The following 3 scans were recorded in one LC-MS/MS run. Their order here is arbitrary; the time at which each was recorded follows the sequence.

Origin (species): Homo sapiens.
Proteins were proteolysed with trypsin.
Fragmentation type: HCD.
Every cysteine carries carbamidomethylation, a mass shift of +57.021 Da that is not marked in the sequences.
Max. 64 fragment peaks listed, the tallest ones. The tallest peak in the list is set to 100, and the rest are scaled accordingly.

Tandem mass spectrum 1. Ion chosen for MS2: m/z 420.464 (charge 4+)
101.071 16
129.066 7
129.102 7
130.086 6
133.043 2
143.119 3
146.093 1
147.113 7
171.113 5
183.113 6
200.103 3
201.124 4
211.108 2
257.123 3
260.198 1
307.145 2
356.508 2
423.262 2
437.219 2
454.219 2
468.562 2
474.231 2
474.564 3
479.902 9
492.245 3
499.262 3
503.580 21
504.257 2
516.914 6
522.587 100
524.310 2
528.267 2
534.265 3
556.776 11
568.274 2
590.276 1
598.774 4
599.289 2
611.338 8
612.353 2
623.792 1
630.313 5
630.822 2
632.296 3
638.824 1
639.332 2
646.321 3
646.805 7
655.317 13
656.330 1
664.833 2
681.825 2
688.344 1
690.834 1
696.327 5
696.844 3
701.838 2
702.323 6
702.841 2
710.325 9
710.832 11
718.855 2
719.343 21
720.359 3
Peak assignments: 147.113 [y1 +K], 307.145 [y2 +C], 454.219 [y3 +F], 534.265 [y8++], 356.508 [y8+++], 598.774 [y9++ +E], 655.317 [y10++ +L], 437.219 [y10+++], 719.343 [y11++ +Q], 479.902 [y11+++], 503.580 [y12+++ +A], 522.587 [y13+++ +G], 171.113 [b2 +LG], 129.102 [y1-H2O], 130.086 [y1-NH3], 590.276 [y9-NH3++], 646.321 [y10-H2O++], 646.805 [y10-NH3++], 710.832 [y11-NH3++], 143.119 [a2], 129.066 [internal GA], 200.103 [internal AQ], 257.123 [internal GAQ], 101.071 [imm(Q)], 133.043 [imm(C(cam))]
Putative IDs: {"LGAQLEARRDDFCK": "99%"}
tR = 23.4 min

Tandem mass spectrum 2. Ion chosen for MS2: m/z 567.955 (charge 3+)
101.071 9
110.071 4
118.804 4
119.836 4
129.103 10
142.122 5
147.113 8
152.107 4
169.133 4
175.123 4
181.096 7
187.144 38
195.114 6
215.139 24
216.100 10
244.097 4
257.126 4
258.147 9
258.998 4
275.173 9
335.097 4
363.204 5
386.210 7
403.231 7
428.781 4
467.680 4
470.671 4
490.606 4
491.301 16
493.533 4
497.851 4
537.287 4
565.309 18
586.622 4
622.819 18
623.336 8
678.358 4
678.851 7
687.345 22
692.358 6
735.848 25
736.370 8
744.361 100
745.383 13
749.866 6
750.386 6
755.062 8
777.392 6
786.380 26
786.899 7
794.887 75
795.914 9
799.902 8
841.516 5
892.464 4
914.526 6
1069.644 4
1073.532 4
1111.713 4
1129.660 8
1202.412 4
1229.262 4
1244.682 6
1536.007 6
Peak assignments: 147.113 [y1 +K], 275.173 [y2 +Q], 403.231 [y3 +Q], 914.526 [y7], 565.309 [y9++ +SQ], 622.819 [y10++ +D], 687.345 [y11++ +E], 744.361 [y12++ +N], 794.887 [y13++ +T], 215.139 [b2 +LT], 129.103 [y1-H2O], 258.147 [y2-NH3], 386.210 [y3-NH3], 735.848 [y12-NH3++], 786.380 [y13-NH3++], 187.144 [a2], 216.100 [internal TN], 257.126 [internal QQ], 101.071 [imm(Q)]
Putative IDs: {"LTNEDSQNRQLQQK": "99%"}
tR = 12.7 min

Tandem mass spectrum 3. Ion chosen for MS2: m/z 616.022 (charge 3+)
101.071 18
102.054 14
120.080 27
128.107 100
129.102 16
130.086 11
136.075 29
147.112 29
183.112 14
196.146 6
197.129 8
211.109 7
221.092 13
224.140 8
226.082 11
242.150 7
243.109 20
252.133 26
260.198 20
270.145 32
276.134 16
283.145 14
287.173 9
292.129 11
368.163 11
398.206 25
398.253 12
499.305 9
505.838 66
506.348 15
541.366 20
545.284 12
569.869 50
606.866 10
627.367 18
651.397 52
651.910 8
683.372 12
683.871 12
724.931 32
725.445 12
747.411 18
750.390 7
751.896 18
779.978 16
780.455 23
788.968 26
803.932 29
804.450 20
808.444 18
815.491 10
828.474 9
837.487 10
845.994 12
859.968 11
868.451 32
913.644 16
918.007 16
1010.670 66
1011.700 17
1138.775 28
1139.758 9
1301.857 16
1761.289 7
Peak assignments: 147.112 [y1 +K], 260.198 [y2 +L], 1010.670 [y9], 505.838 [y9++], 541.366 [y10++ +A], 569.869 [y11++ +G], 651.397 [y12++ +Y], 724.931 [y13++ +F], 788.968 [y14++ +Q], 845.994 [y15++ +N], 270.145 [b2 +(+42.01)-IN], 398.206 [b3 +Q], 129.102 [y1-H2O], 130.086 [y1-NH3], 780.455 [y14-NH3++], 837.487 [y15-NH3++], 252.133 [b2-H2O], 128.107 [a1], 242.150 [a2], 221.092 [internal YG], 243.109 [internal NQ], 276.134 [internal QF], 292.129 [internal YGA], 368.163 [internal FYG], 101.071 [imm(Q)], 120.080 [imm(F)], 136.075 [imm(Y)]
Putative IDs: {"(+42.01)-INQFYGAPTAVRLLLK": "99%"}
tR = 58.2 min